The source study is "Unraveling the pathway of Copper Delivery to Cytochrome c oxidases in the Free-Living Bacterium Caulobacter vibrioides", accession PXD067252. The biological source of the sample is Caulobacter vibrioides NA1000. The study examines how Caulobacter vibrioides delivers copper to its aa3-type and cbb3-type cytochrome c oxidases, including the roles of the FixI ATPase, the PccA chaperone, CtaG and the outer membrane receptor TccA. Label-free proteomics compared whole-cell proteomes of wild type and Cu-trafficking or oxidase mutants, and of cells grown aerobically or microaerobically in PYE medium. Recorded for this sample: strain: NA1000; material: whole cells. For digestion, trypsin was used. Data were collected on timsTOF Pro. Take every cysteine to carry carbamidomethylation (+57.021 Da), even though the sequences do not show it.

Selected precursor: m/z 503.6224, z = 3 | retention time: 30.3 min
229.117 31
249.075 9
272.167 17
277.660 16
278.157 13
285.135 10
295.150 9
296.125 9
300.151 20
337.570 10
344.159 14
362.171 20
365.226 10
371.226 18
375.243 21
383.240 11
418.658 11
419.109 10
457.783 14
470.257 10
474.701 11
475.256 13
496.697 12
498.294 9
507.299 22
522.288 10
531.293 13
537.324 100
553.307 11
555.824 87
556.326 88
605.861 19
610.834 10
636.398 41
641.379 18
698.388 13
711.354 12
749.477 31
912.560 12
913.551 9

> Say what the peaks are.
m/z 272.167: y2 +PR
m/z 537.324: y4 +HK
m/z 636.398: y5 +V
m/z 749.477: y6 +L
m/z 375.243: y6^2+
m/z 507.299: y8^2+ +TY
m/z 555.824: y9^2+ +P
m/z 698.388: y12^2+ +DAV
m/z 229.117: b2 +LD
m/z 300.151: b3 +A
m/z 383.240: y3-NH3
m/z 498.294: y8-H2O^2+
m/z 610.834: b11-NH3^2+
m/z 344.159: internal PTY-H2O
m/z 362.171: internal PTY
m/z 365.226: internal VHK
m/z 475.256: internal PTYL
m/z 556.326: y9^2+ iso1

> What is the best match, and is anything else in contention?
{"LDAVPTYLVHKPR": 0.99}